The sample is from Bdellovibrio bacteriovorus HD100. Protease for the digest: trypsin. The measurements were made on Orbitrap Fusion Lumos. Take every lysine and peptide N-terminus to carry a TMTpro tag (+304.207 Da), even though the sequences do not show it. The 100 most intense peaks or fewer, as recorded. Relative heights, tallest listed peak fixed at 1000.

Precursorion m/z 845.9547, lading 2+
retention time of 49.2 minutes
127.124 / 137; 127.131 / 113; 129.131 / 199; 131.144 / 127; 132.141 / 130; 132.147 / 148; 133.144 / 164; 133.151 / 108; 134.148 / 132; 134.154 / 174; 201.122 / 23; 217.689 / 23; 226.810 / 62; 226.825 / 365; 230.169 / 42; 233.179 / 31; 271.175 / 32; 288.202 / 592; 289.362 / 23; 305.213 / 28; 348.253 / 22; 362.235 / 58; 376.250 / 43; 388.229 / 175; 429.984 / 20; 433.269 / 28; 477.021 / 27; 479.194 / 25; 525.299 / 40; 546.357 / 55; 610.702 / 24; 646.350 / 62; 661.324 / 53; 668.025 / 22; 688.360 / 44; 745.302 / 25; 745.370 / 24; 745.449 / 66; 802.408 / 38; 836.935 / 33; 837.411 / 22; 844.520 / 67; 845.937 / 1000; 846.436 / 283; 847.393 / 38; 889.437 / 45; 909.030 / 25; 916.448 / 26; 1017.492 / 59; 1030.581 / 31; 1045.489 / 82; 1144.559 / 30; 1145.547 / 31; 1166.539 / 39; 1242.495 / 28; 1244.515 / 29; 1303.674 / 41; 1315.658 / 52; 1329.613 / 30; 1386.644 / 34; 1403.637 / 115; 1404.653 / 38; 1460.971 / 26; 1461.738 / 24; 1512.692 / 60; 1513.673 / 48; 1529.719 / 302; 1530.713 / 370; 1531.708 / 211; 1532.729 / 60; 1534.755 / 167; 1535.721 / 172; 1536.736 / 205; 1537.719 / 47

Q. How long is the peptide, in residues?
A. The peptide is 15 residues long.

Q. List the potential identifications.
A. AGIQAVGEGTDVGGR (confidence 99%)

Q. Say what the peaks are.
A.
m/z 388.23: y4
m/z 661.32: y7
m/z 1017.49: y11
m/z 1145.55: y12
m/z 1315.66: y14
m/z 376.25: b1
m/z 433.27: b2
m/z 546.36: b3
m/z 745.45: b5
m/z 1030.58: b8
m/z 1303.67: b11
m/z 348.25: a1
m/z 305.21: intact tag
m/z 127.12: reporter
m/z 127.13: reporter
m/z 129.13: reporter
m/z 131.14: reporter
m/z 132.14: reporter
m/z 132.15: reporter
m/z 133.14: reporter
m/z 133.15: reporter
m/z 134.15: reporter
m/z 134.15: reporter
Looks chimeric with: GYYNGGEVGSDIR [z=2] - y2 288.20, b2 525.30, y6 646.35, b3 688.36, b4 802.41, y9 889.44, b6 916.45, b7 1045.49, b8 1144.56, y11 1166.54, b11 1403.64